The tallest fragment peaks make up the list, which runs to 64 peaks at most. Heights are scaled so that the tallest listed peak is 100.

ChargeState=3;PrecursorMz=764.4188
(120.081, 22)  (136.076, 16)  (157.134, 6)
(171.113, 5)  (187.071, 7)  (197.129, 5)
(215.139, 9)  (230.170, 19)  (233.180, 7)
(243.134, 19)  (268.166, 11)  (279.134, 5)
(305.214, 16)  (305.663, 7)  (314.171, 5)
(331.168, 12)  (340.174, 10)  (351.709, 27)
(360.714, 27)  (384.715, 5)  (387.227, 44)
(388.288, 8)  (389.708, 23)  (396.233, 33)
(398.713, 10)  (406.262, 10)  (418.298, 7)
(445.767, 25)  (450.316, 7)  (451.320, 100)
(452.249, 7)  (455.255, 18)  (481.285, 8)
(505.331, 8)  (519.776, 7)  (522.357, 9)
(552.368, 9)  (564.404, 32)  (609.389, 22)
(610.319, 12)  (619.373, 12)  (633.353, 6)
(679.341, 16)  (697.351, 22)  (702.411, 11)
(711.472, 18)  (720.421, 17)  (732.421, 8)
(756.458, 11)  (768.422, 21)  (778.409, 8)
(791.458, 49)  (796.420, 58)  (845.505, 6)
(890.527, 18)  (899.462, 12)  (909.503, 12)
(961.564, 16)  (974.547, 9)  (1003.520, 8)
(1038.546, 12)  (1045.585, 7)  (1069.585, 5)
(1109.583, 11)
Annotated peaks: 451.320 y1 +K(tmtpro), 564.404 y2 +I, 711.472 y3 +F, 1069.585 y7, 452.249 b1 +(tmtpro)-M(ox), 610.319 b3 +GT, 697.351 b4 +S, 796.420 b5 +V, 909.503 b6 +L, 1038.546 b7 +E, 1109.583 b8 +A, 633.353 b4-CH4SO, 679.341 b4-H2O, 732.421 b5-CH4SO, 778.409 b5-H2O, 845.505 b6-CH4SO, 974.547 b7-CH4SO, 1045.585 b8-CH4SO, 768.422 a5, 314.171 internal LEA, 120.081 imm F, 305.214 whole tag
Best hit: (tmtpro)-M(ox)GTSVLEALGDGEFIK(tmtpro) - 0.99
Chemical formula: C89[13C]14H169N19[15N]4O32S
Calculated mass: 2290.2376 Da
Bond coverage: 11 of 15
Protein's organism: Rattus norvegicus
Likely also present: (tmtpro)-TVNTAVALTLSC(cam)FGTK(tmtpro) (3+), giving 505.331 b2, 552.368 y2, 609.389 y3, 619.373 b3, 720.421 b4, 756.458 y4, 791.458 b5, 890.527 b6, 961.564 b7, 1003.520 y6

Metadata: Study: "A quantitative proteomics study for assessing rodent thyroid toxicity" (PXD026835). Sample organism: Rattus norvegicus. Sample conditions: strain: Wistar (RjHan:WI), male; material: liver; fraction: 1. Peptides were generated by digestion with trypsin. Instrument: Q Exactive HF; fragmentation: HCD.